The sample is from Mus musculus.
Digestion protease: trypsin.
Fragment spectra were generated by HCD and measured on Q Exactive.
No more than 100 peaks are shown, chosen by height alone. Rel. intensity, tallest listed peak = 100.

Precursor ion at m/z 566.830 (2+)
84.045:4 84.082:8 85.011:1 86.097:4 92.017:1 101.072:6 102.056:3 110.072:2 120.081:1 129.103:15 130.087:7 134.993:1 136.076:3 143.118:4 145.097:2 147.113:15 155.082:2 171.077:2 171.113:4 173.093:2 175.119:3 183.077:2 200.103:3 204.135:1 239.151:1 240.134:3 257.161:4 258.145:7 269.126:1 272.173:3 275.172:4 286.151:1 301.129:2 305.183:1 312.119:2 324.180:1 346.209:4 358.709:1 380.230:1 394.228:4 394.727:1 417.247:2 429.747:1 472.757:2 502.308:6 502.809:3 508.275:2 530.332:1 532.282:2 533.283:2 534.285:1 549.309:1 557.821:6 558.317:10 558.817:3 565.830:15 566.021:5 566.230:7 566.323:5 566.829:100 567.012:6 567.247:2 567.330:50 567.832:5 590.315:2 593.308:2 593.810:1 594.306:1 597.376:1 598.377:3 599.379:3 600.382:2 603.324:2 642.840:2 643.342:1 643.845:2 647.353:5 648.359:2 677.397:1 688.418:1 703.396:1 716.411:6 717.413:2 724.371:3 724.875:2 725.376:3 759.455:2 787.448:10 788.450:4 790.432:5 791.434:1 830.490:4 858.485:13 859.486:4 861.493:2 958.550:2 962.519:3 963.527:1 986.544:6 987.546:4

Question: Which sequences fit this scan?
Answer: ERAVFLAAQK
Chance of being right: 0.99

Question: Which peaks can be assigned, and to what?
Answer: 147.113: y1+; 275.172: y2+; 346.209: y3+; 417.247: y4+; 530.332: y5+; 677.397: y6+; 502.308: y9++; 286.151: b2+; 603.324: b5+; 716.411: b6+; 358.709: b6++; 787.448: b7+; 394.228: b7++; 858.485: b8+; 429.747: b8++; 986.544: b9+; 129.103: y1-H2O+; 130.087: y1-NH3+; 257.161: y2-H2O+; 258.145: y2-NH3+; 269.126: b2-NH3+; 102.056: a1+; 688.418: a6+; 759.455: a7+; 830.490: a8+; 958.550: a9+; 557.821: precursor-H2O++; 558.317: precursor-NH3++; 566.829: precursor++; 143.118: internal AV-CO; 171.113: internal AV; 200.103: internal AQ; 84.045: imm(E-H2O); 84.082: imm(K-NH3); 86.097: imm(L/I); 101.072: imm(Q); 120.081: imm(F); 394.727: b7++ isotope; 502.809: y9++ isotope; 558.817: precursor-NH3++ isotope; 567.330: precursor++ isotope; 567.832: precursor++ 2nd isotope; 717.413: b6+ isotope; 788.450: b7+ isotope; 859.486: b8+ isotope; 987.546: b9+ isotope

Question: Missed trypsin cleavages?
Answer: 1, located after R2.

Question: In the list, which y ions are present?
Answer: y1, y2, y3, y4, y5, y6 and y9.